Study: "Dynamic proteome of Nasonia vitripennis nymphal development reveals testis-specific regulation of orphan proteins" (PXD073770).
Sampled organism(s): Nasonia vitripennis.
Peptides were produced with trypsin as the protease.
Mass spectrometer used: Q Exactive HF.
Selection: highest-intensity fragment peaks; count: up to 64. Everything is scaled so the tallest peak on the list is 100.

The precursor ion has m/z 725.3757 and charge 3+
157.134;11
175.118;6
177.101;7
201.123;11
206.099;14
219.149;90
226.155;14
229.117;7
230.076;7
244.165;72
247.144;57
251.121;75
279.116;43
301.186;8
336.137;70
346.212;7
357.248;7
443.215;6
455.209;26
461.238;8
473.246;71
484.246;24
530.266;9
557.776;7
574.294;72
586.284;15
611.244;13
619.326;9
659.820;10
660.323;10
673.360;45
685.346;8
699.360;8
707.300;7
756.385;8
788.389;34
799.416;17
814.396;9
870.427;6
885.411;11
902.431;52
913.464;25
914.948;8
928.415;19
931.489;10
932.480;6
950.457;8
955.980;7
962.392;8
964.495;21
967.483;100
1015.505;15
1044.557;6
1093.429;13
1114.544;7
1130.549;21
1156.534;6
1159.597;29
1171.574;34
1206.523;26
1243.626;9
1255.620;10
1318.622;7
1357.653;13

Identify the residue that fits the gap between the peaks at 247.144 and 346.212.
The gap is 99.068, which matches valine (V), residue mass 99.068.

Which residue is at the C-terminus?
Residue: arginine (R).

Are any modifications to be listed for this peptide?
No modifications to list.

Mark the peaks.
175.12 (y1 +R) | 473.25 (y4 +PNS) | 574.29 (y5 +T) | 673.36 (y6 +V) | 788.39 (y7 +D) | 902.43 (y8 +N) | 1015.51 (y9 +I) | 1130.55 (y10 +D) | 1243.63 (y11 +I) | 1357.65 (y12 +N) | 914.95 (y16^2+) | 964.50 (y17^2+ +V) | 247.14 (b2 +FV) | 346.21 (b3 +V) | 461.24 (b4 +D) | 931.49 (b8) | 1159.60 (b10 +ID) | 885.41 (y8-NH3) | 955.98 (y17-NH3^2+) | 685.35 (b12-NH3^2+) | 219.15 (a2) | 201.12 (internal-VT) | 229.12 (internal-DL) | 230.08 (internal-ND) | 443.22 (internal-VDLD)

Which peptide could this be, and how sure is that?
FVVDLDKNIDINDVTPNSR - 99%

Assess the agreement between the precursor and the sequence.
That is an error of +1.7 ppm, since the calculated m/z is 725.3744.